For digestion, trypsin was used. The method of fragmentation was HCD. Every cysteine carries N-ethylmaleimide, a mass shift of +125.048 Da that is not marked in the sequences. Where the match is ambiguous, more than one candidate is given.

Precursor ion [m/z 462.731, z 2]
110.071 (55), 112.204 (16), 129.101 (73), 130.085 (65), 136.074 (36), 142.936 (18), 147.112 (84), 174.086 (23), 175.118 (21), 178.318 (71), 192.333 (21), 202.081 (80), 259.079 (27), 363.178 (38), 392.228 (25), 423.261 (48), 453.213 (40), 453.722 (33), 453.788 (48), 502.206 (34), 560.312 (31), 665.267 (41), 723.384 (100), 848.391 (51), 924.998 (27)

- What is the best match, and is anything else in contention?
  SNYHYIK - 0.99

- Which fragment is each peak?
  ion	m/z
immonium H	110.071
y1-18	129.101
y1-17	130.085
immonium Y	136.074
y1	147.112
a2	174.086
b2	202.081
y3	423.261
precursor-18^2	453.722
b4	502.206
y4	560.312
b5	665.267
y5	723.384

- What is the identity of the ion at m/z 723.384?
  Identity of m/z 723.384: y5 - the last 5 residues (YHYIK), charge 1+.